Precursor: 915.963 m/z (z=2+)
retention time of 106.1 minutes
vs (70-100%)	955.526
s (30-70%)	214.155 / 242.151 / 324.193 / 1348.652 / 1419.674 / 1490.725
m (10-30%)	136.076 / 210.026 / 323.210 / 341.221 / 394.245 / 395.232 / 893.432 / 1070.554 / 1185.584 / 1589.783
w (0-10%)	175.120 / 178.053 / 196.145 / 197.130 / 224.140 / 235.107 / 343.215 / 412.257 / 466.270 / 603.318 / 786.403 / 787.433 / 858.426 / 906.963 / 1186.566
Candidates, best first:
  QIVAAYDDPAALDELAR 0.99
Elemental formula: C80H127N21O28; Theoretical neutral mass: 1829.9159 Da; Share of listed intensity explained: 87%; Bonds covered: 10 of 16; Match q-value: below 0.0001; Observed mass: 1829.911 Da
Fragment annotation: imm(Y) (136.076), y1 (175.120), a2 (214.155), b2-H2O (224.140), internal-AY (235.107), b2 (242.151), b3-H2O (323.210), b3-NH3 (324.193), b3 (341.221), b4-H2O (394.245), b4-NH3 (395.232), b4 (412.257), b5-NH3 (466.270), y5 (603.318), y15-H2O^2+ (786.403), y7 (787.433), parent-H2O^2+ (906.963), y9 (955.526), y10 (1070.554), y11 (1185.584), y12 (1348.652), y13 (1419.674), y14 (1490.725), y15 (1589.783)

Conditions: Digest: trypsin. MS/MS acquired on Q Exactive.